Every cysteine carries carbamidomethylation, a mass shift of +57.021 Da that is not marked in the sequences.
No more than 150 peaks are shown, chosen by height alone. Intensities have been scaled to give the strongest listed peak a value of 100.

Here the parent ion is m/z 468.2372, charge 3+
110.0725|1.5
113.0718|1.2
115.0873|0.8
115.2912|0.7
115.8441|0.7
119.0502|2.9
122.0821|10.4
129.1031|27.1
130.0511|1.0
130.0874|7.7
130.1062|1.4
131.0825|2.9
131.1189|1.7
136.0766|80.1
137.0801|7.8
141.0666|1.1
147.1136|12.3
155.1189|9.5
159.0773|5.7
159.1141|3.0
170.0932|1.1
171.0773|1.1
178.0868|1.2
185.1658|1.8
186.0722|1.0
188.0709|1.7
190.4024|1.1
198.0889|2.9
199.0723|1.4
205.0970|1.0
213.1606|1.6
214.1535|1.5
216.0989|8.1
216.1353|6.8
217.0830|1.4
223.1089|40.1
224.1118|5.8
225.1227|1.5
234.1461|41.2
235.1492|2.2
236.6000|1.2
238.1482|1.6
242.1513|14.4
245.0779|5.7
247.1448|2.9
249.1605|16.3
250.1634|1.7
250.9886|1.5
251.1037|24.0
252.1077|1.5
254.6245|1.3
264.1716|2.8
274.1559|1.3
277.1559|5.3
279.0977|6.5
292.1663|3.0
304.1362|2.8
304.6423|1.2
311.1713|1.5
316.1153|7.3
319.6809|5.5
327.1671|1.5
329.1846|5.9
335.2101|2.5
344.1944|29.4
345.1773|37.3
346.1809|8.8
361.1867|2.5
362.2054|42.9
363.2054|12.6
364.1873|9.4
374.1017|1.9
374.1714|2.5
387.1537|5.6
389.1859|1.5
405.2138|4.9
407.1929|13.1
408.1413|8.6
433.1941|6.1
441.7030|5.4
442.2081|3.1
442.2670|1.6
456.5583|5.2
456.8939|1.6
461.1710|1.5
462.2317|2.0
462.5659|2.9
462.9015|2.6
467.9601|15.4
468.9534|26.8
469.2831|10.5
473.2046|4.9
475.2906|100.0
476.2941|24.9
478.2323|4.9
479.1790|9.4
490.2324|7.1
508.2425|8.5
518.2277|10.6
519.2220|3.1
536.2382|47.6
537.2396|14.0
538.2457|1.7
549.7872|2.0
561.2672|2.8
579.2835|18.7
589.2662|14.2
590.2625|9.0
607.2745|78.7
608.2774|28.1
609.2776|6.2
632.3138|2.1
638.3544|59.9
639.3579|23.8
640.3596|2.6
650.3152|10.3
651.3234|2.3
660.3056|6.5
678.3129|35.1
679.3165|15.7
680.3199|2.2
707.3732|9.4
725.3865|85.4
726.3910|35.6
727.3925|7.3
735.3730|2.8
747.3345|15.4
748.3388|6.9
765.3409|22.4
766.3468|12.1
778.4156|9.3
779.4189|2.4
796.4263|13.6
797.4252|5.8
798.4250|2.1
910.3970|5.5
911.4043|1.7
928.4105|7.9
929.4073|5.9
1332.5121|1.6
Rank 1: KYDEAASYIQSK
Certainty: 99%
Other possibilities: n/a
PTMs: none; Formula: C62H95N15O22; Share of listed intensity explained: 88%; Source protein: Guanine nucleotide-binding protein G(i) subunit alpha-2 (GNAI2, P04899); Position in protein: 296-307; Organism: Homo sapiens; Neutral mass: 1401.690 Da; Residues whose order the peaks leave open: K1-Y2
Fragment ions: 475.2906 is y4, 725.3865 is y6, 136.0766 is Imm-Y, 607.2745 is b5, 638.3544 is y5, 536.2382 is b4, 362.2054 is y3, 234.1461 is y2, 223.1089 is internal SY-28, 345.1773 is y3-17, 726.3910 is y6 iso1, 678.3129 is b6, 344.1944 is y3-18, 608.2774 is b5 iso1, 129.1031 is y1-18, 476.2941 is y4 iso1, 251.1037 is internal SY, 639.3579 is y5 iso1, 765.3409 is b7, 579.2835 is a5, 249.1605 is internal YI-28, 679.3165 is b6 iso1, 747.3345 is b7-18, 242.1513 is internal IQ, 589.2662 is b5-18, 537.2396 is b4 iso1, 796.4263 is y7, 407.1929 is b3, 363.2054 is y3 iso1, 147.1136 is y1, 766.3468 is b7 iso1, 518.2277 is b4-18, 650.3152 is a6, 479.1790 is internal YDEA, 364.1873 is internal SYI, 707.3732 is y6-18, 778.4156 is y7-18, 346.1809 is internal SYI-18, 408.1413 is internal YDE, 508.2425 is a4, 216.0989 is internal QS, 928.4105 is b8, 137.0801 is Imm-Y iso1, 130.0874 is y1-17, 316.1153 is internal DEA, 727.3925 is y6 iso2, 748.3388 is b7-18 iso1, 216.1353 is y2-18, 279.0977 is internal YD, 660.3056 is b6-18, 609.2776 is b5 iso2, 929.4073 is b8 iso1, 329.1846 is internal IQS, 797.4252 is y7 iso1, 224.1118 is internal SY-28 iso1, 245.0779 is internal DE, 159.0773 is internal AS, 387.1537 is internal DEAA, 910.3970 is b8-18, 319.6809 is y5^2, 277.1559 is internal YI, 405.2138 is internal YIQ, 292.1663 is b2, 462.5659 is precursor-18^3 iso1, 131.0825 is internal AS-28, 198.0889 is internal QS-18, 264.1716 is a2, 462.9015 is precursor-18^3 iso2, 640.3596 is y5 iso2, 374.1714 is b7-18^2, 779.4189 is y7-18 iso1, 651.3234 is a6 iso1, 680.3199 is b6 iso2, 235.1492 is y2 iso1, 798.4250 is y7 iso2, 462.2317 is precursor-18^3, 911.4043 is b8-18 iso1, 538.2457 is b4 iso2, 250.1634 is internal YI-28 iso1, 238.1482 is y4^2, 389.1859 is b3-18, 311.1713 is y5-17^2, 252.1077 is internal SY iso1, 130.1062 is y1-18 iso1, 217.0830 is internal DE-28, 274.1559 is b2-18, 141.0666 is internal AS-18

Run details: Organism: Homo sapiens. The fragments were produced by HCD.